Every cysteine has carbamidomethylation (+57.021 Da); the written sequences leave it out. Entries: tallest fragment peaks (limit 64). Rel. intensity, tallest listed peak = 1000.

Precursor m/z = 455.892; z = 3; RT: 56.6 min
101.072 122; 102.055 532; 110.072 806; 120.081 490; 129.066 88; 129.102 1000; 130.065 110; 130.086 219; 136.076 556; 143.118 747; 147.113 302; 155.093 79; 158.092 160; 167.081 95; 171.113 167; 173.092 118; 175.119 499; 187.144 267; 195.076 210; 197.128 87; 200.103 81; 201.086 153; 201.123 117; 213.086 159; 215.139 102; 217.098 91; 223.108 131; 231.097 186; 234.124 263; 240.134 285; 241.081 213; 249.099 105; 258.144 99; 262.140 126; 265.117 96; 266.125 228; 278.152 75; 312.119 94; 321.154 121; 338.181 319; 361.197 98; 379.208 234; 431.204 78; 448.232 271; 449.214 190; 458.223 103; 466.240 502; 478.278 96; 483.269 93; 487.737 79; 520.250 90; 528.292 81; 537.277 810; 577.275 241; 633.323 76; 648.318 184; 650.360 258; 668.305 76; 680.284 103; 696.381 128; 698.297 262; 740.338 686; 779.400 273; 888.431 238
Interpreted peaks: [(175.12, "y1"), (338.18, "y2"), (466.24, "y3"), (537.28, "y4"), (650.36, "y5"), (779.40, "y6"), (158.09, "y1-NH3"), (321.15, "y2-NH3"), (448.23, "y3-H2O"), (449.21, "y3-NH3"), (520.25, "y4-NH3"), (241.08, "b2-H2O"), (312.12, "b3-H2O"), (698.30, "b6-H2O"), (102.06, "a1"), (231.10, "a2"), (458.22, "internal EAEK"), (101.07, "Imm-Q"), (136.08, "Imm-Y")]
Proposed sequence: EEAEKEIAQYR - 0.99
PTMs: none; Intensity explained: 37%; Bonds covered: 6 of 10; Protein: V-type proton ATPase subunit G (LOC100499803, C6SWV2); Position in protein: 40-50; Residues whose order the peaks leave open: E1-K5

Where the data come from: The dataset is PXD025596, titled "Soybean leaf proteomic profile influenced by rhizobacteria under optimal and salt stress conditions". Sample source (organism): Glycine max. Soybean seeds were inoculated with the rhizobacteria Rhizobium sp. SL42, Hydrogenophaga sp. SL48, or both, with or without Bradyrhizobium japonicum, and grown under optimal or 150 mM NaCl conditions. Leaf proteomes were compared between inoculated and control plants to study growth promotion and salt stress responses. Sample details: material: leaf; setting: growth chamber, vermiculite; time: 28 days after planting. Digested with trypsin. The instrument used was Q Exactive HF.